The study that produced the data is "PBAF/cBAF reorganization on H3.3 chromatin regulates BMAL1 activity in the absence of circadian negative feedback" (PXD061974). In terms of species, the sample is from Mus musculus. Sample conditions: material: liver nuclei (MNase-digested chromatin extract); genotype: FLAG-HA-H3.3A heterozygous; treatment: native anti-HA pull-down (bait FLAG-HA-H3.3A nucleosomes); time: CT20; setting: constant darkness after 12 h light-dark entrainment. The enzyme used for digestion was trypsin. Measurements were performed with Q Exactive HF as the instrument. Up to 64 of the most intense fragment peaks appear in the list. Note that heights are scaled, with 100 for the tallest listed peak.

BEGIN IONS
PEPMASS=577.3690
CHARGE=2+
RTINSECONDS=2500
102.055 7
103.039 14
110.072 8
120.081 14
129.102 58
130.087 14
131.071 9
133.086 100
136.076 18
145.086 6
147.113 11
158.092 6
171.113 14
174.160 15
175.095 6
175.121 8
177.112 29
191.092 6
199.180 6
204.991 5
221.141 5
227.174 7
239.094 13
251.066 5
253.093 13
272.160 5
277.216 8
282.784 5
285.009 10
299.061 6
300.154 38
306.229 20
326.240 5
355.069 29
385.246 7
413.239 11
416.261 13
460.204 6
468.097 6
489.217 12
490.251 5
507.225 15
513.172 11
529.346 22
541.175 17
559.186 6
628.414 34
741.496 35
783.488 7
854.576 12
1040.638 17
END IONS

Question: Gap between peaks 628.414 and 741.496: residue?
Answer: It works out to 113.082, which fits leucine or isoleucine (L/I) (residue mass 113.084).

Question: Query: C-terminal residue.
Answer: Arginine, written R.

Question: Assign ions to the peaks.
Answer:
175.12 → y1 +R
416.26 → y4 +VAA
529.35 → y5 +L
628.41 → y6 +V
741.50 → y7 +L
854.58 → y8 +I
1040.64 → y10 +GE
171.11 → b2 +IG
300.15 → b3 +E
413.24 → b4 +I
158.09 → y1-NH3
272.16 → a3
385.25 → a4
102.06 → imm. E

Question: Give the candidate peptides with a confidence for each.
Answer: IGEILVLVAAR [very high, 99%]

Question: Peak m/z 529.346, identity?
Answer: The signal at m/z 529.346 corresponds to y5, namely the last 5 residues (LVAAR), charge 1+.

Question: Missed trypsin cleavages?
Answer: Count: 0.